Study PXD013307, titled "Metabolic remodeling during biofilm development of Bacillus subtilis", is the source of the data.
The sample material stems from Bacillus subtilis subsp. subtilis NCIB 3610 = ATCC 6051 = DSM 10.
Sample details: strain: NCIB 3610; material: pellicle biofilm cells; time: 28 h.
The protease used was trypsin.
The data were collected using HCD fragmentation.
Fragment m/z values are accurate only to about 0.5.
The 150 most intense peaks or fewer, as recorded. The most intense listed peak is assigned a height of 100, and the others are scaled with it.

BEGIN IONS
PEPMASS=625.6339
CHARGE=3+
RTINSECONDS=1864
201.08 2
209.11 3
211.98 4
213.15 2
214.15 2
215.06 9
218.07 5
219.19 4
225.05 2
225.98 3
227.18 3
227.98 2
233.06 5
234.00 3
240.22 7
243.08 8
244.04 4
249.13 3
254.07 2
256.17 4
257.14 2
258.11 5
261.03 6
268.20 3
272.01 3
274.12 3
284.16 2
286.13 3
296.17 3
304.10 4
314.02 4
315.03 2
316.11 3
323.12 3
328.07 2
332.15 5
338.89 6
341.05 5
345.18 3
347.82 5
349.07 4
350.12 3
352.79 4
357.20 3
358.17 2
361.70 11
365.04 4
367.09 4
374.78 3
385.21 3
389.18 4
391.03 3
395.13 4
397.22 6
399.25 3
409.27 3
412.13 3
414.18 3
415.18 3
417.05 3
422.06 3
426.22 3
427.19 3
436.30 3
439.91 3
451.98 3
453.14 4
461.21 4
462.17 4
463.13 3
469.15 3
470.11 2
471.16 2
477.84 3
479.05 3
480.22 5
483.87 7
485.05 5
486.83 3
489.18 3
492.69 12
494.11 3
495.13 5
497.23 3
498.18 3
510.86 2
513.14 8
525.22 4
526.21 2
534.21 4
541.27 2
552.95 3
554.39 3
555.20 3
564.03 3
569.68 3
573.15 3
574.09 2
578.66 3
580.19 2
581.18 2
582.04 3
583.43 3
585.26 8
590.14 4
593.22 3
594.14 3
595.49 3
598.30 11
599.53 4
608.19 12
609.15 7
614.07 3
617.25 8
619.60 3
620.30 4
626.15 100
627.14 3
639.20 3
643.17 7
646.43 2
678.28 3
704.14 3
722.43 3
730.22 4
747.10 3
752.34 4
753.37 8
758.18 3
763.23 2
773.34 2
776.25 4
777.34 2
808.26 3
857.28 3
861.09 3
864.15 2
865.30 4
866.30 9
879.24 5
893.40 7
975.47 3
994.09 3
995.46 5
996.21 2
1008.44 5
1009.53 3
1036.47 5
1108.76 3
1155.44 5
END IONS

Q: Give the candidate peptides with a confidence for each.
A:
  MEAHGIHQYEISNFAK - confident

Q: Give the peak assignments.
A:
b2 261.03
b3 332.15
a2 233.06
y2 218.07
y4-H2O 461.21
b8(2+) 453.14
b7 776.25
y3 365.04
a3 304.10
b9(2+) 534.21
b4 469.15
b6 639.20
y12(2+) 704.14
b7+i 777.34

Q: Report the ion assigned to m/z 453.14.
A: At m/z 453.14 the ion is b8(2+), which denotes the first 8 residues (MEAHGIHQ), charge 2+.

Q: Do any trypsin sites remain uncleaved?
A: No site was missed.